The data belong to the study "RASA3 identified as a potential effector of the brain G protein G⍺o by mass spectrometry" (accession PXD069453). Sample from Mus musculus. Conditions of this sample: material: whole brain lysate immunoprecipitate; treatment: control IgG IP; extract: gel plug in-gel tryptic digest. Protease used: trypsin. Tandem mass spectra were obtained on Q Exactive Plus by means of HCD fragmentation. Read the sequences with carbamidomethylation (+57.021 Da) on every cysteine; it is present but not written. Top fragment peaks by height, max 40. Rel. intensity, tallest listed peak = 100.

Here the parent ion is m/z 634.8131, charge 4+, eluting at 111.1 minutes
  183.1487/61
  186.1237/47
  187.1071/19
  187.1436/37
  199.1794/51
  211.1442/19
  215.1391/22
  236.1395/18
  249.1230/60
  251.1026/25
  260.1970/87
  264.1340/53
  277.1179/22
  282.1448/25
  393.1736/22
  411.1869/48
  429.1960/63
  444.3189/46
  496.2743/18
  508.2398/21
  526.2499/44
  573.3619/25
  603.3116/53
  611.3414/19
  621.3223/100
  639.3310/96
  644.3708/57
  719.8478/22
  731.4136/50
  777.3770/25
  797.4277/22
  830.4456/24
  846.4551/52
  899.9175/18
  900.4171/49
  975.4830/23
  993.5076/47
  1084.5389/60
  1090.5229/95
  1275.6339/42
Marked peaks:
mz,ion
260.1970,y2
187.1436,y3^2
444.3189,y4
573.3619,y5
846.4551,y8
975.4830,y9
1090.5229,y10
1275.6339,y12
719.8478,y13^2
777.3770,y14^2
899.9175,y17^2
429.1960,b3
526.2499,b4
639.3310,b5
282.1448,b2-H2O
411.1869,b3-H2O
508.2398,b4-H2O
621.3223,b5-H2O
611.3414,a5
183.1487,internal PI-CO
186.1237,internal GK
211.1442,internal PI
Best hit: (ac)-EKEPIVGSTDYGKDEDSAEALLK (90%)
Mods: acetylation on the N-terminus | From protein: Spectrin alpha chain, non-erythrocytic 1 (Sptan1, P16546) | Location: 908-930 | Measured neutral mass: 2535.223 Da | Order not shown by the fragments: E1-E3, G7-T9, G12-K13, D16-A18, L22-K23